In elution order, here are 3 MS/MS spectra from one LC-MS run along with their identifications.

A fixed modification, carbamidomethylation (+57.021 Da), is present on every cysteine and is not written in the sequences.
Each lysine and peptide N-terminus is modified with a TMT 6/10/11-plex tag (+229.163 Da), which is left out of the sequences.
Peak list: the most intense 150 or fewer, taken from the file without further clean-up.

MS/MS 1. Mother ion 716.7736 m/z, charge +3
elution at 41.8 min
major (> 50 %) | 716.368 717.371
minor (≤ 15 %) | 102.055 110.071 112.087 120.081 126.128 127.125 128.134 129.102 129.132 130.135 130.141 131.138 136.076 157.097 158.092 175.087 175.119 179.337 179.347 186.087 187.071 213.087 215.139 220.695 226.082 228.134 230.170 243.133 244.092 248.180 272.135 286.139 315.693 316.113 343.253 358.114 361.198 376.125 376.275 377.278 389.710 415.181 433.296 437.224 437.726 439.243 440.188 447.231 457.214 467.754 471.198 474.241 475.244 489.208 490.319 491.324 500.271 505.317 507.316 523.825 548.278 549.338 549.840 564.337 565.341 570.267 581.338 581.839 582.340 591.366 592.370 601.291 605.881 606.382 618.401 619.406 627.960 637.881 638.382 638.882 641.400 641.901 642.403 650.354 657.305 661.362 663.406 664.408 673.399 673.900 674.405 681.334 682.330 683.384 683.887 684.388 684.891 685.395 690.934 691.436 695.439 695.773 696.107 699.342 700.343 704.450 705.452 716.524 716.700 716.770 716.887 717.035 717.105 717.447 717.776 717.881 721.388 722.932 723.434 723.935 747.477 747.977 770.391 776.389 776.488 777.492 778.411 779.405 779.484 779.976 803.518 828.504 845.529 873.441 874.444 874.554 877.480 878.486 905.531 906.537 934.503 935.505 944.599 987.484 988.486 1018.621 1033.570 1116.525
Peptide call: KAM(+15.99)LQDIAVLTGGK
Probability correct: 0.99
Not ruled out: nothing close
Mods: oxidation on M3
Formula: C87[13C]12H173N20[15N]3O26S
Matched intensity: 24%
Bond coverage: 9 of 13
Taxon: Oceanidesulfovibrio marinus
Measured neutral mass: 2147.299 Da
What each peak is: 126.128 -> tag reporter | 127.125 -> tag reporter | 128.134 -> tag reporter | 129.132 -> tag reporter | 130.135 -> tag reporter | 130.141 -> tag reporter | 131.138 -> tag reporter | 230.170 -> intact tag | 376.275 -> y1 | 377.278 -> y1 isotope | 433.296 -> y2 | 490.319 -> y3 | 491.324 -> y3 isotope | 523.825 -> b5++ | 581.338 -> b6++ | 581.839 -> b6++ isotope | 582.340 -> b6++ 2nd isotope | 591.366 -> y4 | 592.370 -> y4 isotope | 637.881 -> b7++ | 638.382 -> b7++ isotope | 638.882 -> b7++ 2nd isotope | 663.406 -> y11-H2O++ | 673.399 -> b8++ | 673.900 -> b8++ isotope | 674.405 -> b8++ 2nd isotope | 695.439 -> precursor-CH4SO+++ | 695.773 -> precursor-CH4SO+++ isotope | 696.107 -> precursor-CH4SO+++ 2nd isotope | 704.450 -> y5 | 705.452 -> y5 isotope | 716.770 -> precursor+++ | 717.105 -> precursor+++ isotope | 722.932 -> b9++ | 723.434 -> b9++ isotope | 723.935 -> b9++ 2nd isotope | 803.518 -> y6 | 874.554 -> y7
Probably co-isolated: LFCAGVGVENPDITNASR, 3+, precursor 717.04. Ions: 175.119 -> y1 | 447.231 -> y4 | 548.278 -> y5 | 650.354 -> b3 | 661.362 -> y6 | 721.388 -> b4 | 776.389 -> y7 | 778.411 -> b5 | 873.441 -> y8 | 877.480 -> b6 | 934.503 -> b7 | 987.484 -> y9 | 1033.570 -> b8 | 1116.525 -> y10

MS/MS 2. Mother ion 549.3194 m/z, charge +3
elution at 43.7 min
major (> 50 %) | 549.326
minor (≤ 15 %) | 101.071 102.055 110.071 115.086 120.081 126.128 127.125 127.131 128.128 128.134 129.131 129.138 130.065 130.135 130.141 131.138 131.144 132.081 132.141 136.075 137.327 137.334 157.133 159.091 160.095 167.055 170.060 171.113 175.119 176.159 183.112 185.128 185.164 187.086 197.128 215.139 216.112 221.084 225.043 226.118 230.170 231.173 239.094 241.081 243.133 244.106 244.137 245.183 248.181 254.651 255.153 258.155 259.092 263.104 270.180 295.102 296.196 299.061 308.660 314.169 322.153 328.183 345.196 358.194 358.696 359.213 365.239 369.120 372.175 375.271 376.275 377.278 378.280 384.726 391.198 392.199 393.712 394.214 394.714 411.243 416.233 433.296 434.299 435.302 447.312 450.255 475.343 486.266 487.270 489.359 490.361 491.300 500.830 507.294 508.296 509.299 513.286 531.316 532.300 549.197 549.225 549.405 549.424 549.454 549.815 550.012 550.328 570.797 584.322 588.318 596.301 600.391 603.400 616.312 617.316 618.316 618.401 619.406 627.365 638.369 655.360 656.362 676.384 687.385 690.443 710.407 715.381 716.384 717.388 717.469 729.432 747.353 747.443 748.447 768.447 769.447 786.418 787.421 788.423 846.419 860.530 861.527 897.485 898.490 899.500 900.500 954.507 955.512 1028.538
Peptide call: DAAEVALEEIK
Probability correct: 0.99
Not ruled out: nothing close
Mods: only the fixed ones
Formula: C67[13C]8H126N14[15N]2O24
Matched intensity: 25%
Bond coverage: 10 of 10
Taxon: Oceanidesulfovibrio marinus
Measured neutral mass: 1644.936 Da
What each peak is: 102.055 -> E immonium | 126.128 -> tag reporter | 127.125 -> tag reporter | 127.131 -> tag reporter | 128.128 -> tag reporter | 128.134 -> tag reporter | 129.131 -> tag reporter | 129.138 -> tag reporter | 130.135 -> tag reporter | 130.141 -> tag reporter | 131.138 -> tag reporter | 131.144 -> tag reporter | 132.141 -> tag reporter isotope | 230.170 -> intact tag | 231.173 -> intact tag isotope | 245.183 -> y2++ | 314.169 -> internal ALE | 345.196 -> b1 | 372.175 -> internal LEE | 376.275 -> y1 | 377.278 -> y1 isotope | 378.280 -> y1 2nd isotope | 416.233 -> b2 | 487.270 -> b3 | 489.359 -> y2 | 490.361 -> y2 isotope | 588.318 -> a4 | 600.391 -> y3-H2O | 616.312 -> b4 | 617.316 -> b4 isotope | 618.316 -> b4 2nd isotope | 618.401 -> y3 | 619.406 -> y3 isotope | 687.385 -> a5 | 715.381 -> b5 | 716.384 -> b5 isotope | 717.388 -> b5 2nd isotope | 729.432 -> y4-H2O | 747.443 -> y4 | 748.447 -> y4 isotope | 786.418 -> b6 | 787.421 -> b6 isotope | 788.423 -> b6 2nd isotope | 860.530 -> y5 | 861.527 -> y5 isotope | 899.500 -> b7 | 900.500 -> b7 isotope | 1028.538 -> b8

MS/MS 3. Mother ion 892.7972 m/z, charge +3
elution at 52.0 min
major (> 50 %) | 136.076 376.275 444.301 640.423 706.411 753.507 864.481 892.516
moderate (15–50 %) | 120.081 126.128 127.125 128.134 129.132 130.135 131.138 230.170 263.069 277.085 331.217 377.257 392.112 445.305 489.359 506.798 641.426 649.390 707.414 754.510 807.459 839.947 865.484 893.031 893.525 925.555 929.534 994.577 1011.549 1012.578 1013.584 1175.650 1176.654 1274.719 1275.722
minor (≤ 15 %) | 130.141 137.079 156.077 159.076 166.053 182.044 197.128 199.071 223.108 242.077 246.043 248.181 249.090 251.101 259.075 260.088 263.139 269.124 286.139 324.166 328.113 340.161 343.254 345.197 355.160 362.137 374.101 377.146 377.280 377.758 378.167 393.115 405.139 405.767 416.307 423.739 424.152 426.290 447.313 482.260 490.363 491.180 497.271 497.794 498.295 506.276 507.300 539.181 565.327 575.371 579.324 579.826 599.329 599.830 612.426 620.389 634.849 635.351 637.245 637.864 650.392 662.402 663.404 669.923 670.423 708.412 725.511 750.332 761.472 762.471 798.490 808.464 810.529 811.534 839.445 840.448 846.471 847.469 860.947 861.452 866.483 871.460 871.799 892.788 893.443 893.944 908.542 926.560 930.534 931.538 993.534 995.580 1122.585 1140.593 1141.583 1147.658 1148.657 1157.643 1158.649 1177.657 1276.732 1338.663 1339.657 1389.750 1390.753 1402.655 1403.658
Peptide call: TIPVIGDSYVDM(+15.99)EFGTGCLK
Probability correct: 0.99
Not ruled out: nothing close
Mods: oxidation on M12
Formula: C113[13C]8H192N24[15N]2O37S2
Matched intensity: 76%
Bond coverage: 18 of 19
Taxon: Oceanidesulfovibrio marinus
Measured neutral mass: 2675.370 Da
What each peak is: 120.081 -> F immonium | 126.128 -> tag reporter | 127.125 -> tag reporter | 128.134 -> tag reporter | 129.132 -> tag reporter | 130.135 -> tag reporter | 130.141 -> tag reporter | 131.138 -> tag reporter | 136.076 -> Y immonium | 137.079 -> Y immonium isotope | 159.076 -> internal GT | 197.128 -> internal PV | 223.108 -> internal SY-CO | 230.170 -> intact tag | 242.077 -> internal GDS-H2O | 249.090 -> internal M(+15.99)E-CO | 251.101 -> internal SY | 259.075 -> internal M(+15.99)E-H2O | 260.088 -> internal GDS | 263.069 -> internal DM(+15.99) | 263.139 -> internal YV | 277.085 -> internal M(+15.99)E | 286.139 -> internal IGD | 331.217 -> b1 | 345.197 -> y4-NH3++ | 362.137 -> internal VDM(+15.99) | 374.101 -> internal DM(+15.99)E-H2O | 376.275 -> y1 | 377.280 -> y1 isotope | 378.167 -> internal YVD | 392.112 -> internal DM(+15.99)E | 393.115 -> internal DM(+15.99)E isotope | 416.307 -> a2 | 423.739 -> y6-H2O++ | 424.152 -> internal M(+15.99)EF | 426.290 -> b2-H2O | 444.301 -> b2 | 445.305 -> b2 isotope | 482.260 -> internal PVIGD | 489.359 -> y2 | 490.363 -> y2 isotope | 491.180 -> internal VDM(+15.99)E | 497.271 -> y7-H2O++ | 506.276 -> y7++ | 539.181 -> internal DM(+15.99)EF | 612.426 -> a4 | 640.423 -> b4 | 641.426 -> b4 isotope | 649.390 -> y3 | 650.392 -> y3 isotope | 706.411 -> y4 | 707.414 -> y4 isotope | 708.412 -> y4 2nd isotope | 725.511 -> a5 | 753.507 -> b5 | 754.510 -> b5 isotope | 807.459 -> y5 | 808.464 -> y5 isotope | 810.529 -> b6 | 811.534 -> b6 isotope | 846.471 -> y6-H2O | 847.469 -> y6-H2O isotope | 864.481 -> y6 | 865.484 -> y6 isotope | 866.483 -> y6 2nd isotope | 871.460 -> precursor-CH4SO+++ | 871.799 -> precursor-CH4SO+++ isotope | 892.788 -> precursor+++ | 925.555 -> b7 | 926.560 -> b7 isotope | 993.534 -> y7-H2O | 994.577 -> b8-H2O | 995.580 -> b8-H2O isotope | 1011.549 -> y7 | 1012.578 -> b8 | 1013.584 -> b8 isotope | 1122.585 -> y8-H2O | 1140.593 -> y8 | 1147.658 -> a9 | 1148.657 -> a9 isotope | 1157.643 -> b9-H2O | 1158.649 -> b9-H2O isotope | 1175.650 -> b9 | 1176.654 -> b9 isotope | 1177.657 -> b9 2nd isotope | 1274.719 -> b10 | 1275.722 -> b10 isotope | 1276.732 -> b10 2nd isotope | 1338.663 -> y10-CH4SO | 1339.657 -> y10-CH4SO isotope | 1389.750 -> b11 | 1390.753 -> b11 isotope | 1402.655 -> y10 | 1403.658 -> y10 isotope

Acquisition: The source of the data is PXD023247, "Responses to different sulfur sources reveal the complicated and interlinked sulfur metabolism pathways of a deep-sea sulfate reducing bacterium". The sample originates from Oceanidesulfovibrio marinus. Conditions of this sample: run type: fraction series; strain: CS1; material: cells. Proteins were cut into peptides with trypsin. Fragmentation was carried out by HCD, with Q Exactive Plus as the instrument.